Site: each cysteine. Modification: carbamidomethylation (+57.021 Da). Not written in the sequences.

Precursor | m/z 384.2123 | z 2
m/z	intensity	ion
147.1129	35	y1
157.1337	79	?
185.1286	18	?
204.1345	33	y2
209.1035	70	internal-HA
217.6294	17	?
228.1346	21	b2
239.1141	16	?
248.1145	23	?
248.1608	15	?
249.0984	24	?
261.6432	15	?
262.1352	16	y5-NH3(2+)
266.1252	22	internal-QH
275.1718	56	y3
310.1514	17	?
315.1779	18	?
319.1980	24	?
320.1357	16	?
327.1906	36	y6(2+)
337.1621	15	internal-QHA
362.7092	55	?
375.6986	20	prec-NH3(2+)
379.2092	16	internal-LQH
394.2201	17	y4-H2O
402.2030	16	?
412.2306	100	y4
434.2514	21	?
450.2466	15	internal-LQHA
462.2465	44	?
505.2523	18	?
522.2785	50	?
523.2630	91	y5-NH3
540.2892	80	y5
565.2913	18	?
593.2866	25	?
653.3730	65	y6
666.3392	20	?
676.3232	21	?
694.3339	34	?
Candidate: [Carbamyl]-ALQHAGK
Probability correct: 90%
Mods: carbamylation on the N-terminus
Chemical formula: C32H54N12O10
Theoretical neutral mass: 766.4086 Da
Bond coverage: 6 of 6
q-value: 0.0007
Residues whose order the peaks leave open: none

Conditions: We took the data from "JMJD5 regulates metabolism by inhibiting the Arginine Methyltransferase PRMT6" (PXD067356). Organisms in this study: Homo sapiens and Mus musculus. Sample details: genotype: JMJD5 catalytically dead mutant. Digestion was done with trypsin. For these measurements the instrument was Orbitrap Fusion Lumos and fragmentation was done by HCD.